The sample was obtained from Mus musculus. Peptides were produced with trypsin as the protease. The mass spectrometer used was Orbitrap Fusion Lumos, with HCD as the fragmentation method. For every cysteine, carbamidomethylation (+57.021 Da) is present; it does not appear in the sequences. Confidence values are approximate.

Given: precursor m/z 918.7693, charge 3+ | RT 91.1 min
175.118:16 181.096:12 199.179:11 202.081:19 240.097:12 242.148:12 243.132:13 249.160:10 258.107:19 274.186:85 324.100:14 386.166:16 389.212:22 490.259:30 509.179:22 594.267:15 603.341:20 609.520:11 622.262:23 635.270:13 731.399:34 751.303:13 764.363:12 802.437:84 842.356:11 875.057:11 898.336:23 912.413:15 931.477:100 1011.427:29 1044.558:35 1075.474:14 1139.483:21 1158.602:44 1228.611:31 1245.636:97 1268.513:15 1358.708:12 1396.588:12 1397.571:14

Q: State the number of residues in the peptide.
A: Peptide length = 23 residues.

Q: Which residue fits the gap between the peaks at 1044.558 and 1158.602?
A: Observed difference: 114.044. Matching residue: asparagine (N). Residue mass: 114.043.

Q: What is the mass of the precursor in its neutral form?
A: 2753.286 Da, the result of (m/z minus 1.00728) times 3.

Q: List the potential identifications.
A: {"YCGQLQ[Deamidated]M[Oxidation]IQEQISNLEAQITDVR": "very high, 99%"}

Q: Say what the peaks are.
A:
ion	m/z
y1	175.118
internal SN	202.081
internal QE-H2O	240.097
internal QL	242.148
internal LQ[Deamidated]	243.132
internal QE	258.107
y2	274.186
b2	324.100
internal QEQ	386.166
y3	389.212
y4	490.259
b4	509.179
a5	594.267
y5	603.341
b5	622.262
y6	731.399
b6	751.303
y7	802.437
b7	898.336
y8	931.477
b8	1011.427
y9	1044.558
b9-CH4SO	1075.474
b9	1139.483
y10	1158.602
y11-NH3	1228.611
y11	1245.636
b10	1268.513
y12	1358.708
b11	1396.588

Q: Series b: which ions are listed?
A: b2, b4, b5, b6, b7, b8, b9, b10 and b11.